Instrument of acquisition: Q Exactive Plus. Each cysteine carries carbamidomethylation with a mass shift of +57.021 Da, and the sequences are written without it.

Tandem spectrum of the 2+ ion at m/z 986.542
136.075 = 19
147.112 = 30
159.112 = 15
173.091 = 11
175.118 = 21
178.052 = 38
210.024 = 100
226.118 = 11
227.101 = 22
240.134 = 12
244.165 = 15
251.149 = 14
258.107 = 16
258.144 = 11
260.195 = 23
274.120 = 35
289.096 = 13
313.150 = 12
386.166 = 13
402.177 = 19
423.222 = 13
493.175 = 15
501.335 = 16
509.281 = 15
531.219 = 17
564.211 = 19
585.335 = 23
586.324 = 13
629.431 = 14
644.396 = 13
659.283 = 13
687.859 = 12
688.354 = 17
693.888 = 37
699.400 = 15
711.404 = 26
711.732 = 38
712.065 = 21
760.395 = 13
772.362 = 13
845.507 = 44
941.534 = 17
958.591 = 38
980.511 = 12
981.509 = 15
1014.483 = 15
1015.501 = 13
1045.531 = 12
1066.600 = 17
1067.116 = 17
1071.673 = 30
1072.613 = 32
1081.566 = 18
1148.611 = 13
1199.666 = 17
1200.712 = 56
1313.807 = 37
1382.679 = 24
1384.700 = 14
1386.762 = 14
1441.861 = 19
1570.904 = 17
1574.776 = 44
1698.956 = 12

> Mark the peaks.
* 147.112 = y1 +K
* 260.195 = y2 +L
* 501.335 = y4 +QI
* 629.431 = y5 +K
* 845.507 = y7 +SE
* 958.591 = y8 +L
* 1071.673 = y9 +L
* 1200.712 = y10 +E
* 1313.807 = y11 +L
* 1441.861 = y12 +Q
* 1570.904 = y13 +E
* 1698.956 = y14 +Q
* 274.120 = b2 +LC
* 402.177 = b3 +Q
* 531.219 = b4 +E
* 659.283 = b5 +Q
* 772.362 = b6 +L
* 1014.483 = b8 +EL
* 386.166 = internal QEQ
* 1015.501 = b8 13C

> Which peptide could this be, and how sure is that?
LCQEQLELLSEKQILK
Confidence: high